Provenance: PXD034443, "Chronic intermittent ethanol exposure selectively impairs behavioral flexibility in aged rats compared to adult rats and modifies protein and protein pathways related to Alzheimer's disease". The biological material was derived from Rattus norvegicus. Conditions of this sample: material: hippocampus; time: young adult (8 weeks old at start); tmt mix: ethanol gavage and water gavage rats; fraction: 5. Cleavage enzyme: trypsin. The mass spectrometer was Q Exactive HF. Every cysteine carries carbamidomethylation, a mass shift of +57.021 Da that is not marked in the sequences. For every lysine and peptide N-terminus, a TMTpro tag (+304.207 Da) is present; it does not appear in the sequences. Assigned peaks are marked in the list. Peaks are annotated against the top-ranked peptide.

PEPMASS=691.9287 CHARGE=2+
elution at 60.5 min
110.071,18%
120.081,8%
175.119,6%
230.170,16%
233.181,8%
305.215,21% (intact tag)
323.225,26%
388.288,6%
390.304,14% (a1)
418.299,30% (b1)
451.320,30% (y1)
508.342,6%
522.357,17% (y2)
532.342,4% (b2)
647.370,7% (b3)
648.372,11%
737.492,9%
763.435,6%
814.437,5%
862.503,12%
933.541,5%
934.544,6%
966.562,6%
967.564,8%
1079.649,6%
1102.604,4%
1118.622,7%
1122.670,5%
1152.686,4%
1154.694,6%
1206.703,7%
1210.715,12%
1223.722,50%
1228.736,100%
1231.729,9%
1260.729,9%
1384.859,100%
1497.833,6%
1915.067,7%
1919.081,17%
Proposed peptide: INDTIAK
Match confidence: very high
Modifications: only the fixed ones; Molecular formula: C49[13C]14H109N11[15N]4O18; Cleavages seen: 5 of 6; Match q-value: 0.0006; Source protein: C2 calcium-dependent domain containing 5 (C2cd5, A0ABK0LND7); Location: 680-686; Residues whose order the peaks leave open: T4-I5